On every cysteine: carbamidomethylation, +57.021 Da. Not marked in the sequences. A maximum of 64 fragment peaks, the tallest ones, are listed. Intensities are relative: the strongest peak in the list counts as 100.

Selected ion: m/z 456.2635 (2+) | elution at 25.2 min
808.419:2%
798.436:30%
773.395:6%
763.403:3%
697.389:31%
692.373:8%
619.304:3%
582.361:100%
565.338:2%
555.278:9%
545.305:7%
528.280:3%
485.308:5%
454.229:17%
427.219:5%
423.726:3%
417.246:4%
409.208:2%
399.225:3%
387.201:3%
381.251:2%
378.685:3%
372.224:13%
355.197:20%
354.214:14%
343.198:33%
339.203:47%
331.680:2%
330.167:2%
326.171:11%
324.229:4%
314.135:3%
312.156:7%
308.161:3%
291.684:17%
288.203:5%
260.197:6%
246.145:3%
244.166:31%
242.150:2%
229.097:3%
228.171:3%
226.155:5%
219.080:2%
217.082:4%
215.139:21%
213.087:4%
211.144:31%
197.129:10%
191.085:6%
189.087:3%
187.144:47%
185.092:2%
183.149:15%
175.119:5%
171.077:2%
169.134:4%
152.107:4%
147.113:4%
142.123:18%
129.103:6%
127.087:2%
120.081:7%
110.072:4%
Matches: {"ITDPIQPK": "99%"}
Modifications: none | Mass error: +0.1 ppm | Bond coverage: 7 of 7 | Precursor neutral mass: 910.512 Da
Assigned peaks: y(1)-H2O 129.103, y(1) 147.113, internal PI-CO 183.149, internal DP-CO 185.092, a(2) 187.144, internal TD-CO 189.087, b(2)-H2O 197.129, internal PI 211.144, internal DP 213.087, b(2) 215.139, internal TD 217.082, y(2)-H2O 226.155, internal IQ 242.150, y(2) 244.166, y(5)^2 291.684, b(3)-H2O 312.156, internal TDP 314.135, internal DPI 326.171, b(3) 330.167, internal PIQ 339.203, y(3)-H2O 354.214, y(3)-NH3 355.197, y(3) 372.224, a(4) 399.225, b(4)-H2O 409.208, b(4) 427.219, internal DPIQ 454.229, y(4) 485.308, y(5)-NH3 565.338, y(5) 582.361, y(6) 697.389, y(7) 798.436

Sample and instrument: Experimental condition: run type: standard. Fragmentation = HCD. The sample consists of synthetic peptides.